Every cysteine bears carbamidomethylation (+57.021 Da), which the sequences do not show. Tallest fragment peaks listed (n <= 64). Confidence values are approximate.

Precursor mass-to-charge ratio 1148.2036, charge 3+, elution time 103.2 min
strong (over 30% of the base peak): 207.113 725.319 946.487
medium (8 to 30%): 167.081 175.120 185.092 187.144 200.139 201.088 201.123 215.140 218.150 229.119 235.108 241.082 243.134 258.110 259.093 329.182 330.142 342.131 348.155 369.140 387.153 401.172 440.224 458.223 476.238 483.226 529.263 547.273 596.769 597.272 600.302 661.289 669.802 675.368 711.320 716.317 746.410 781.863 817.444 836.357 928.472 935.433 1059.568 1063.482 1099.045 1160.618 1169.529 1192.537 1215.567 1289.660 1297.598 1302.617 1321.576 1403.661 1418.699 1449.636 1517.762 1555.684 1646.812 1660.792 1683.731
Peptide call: SFPSYYTSHVQEEQIEVEETIEAAKAEEAK
Conf.: 99%
Modifications: none
Formula: C151H228N36O56
Bond coverage: 18 of 29
Source protein: Neurofilament light polypeptide (NEFL, A0ABI7YWN3)
Protein positions: 460-489
Precursor neutral mass: 3441.589 Da
Residues the ladder does not order: S1-F2, P3-V10, A29-K30
Annotation: 167.08 = int. PS-H2O, 185.09 = int. PS, 187.14 = int. TI-CO, 200.14 = y2-H2O, 201.09 = int. EA, 201.12 = y2-NH3, 207.11 = a2, 215.14 = int. TI, 218.15 = y2, 229.12 = int. EV, 235.11 = b2, 241.08 = int. EE-H2O, 243.13 = int. IE, 258.11 = int. QE, 259.09 = int. EE, 329.18 = y3-H2O, 348.16 = int. PSY, 369.14 = int. QEE-H2O, 387.15 = int. QEE, 458.22 = y4-H2O, 476.24 = y4, 529.26 = y5-H2O, 547.27 = y5, 675.37 = y6, 746.41 = y7, 817.44 = y8, 928.47 = y9-H2O, 946.49 = y9, 1059.57 = y10, 1160.62 = y11, 1169.53 = b10, 1192.54 = b20 2+, 1289.66 = y12, 1297.60 = b11, 1418.70 = y13, 1517.76 = y14, 1555.68 = b13, 1646.81 = y15, 1683.73 = b14

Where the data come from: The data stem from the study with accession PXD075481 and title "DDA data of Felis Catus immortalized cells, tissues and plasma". Source species: Felis catus. The sample was digested using trypsin. Fragmentation was carried out by HCD, with Q Exactive HF as the instrument.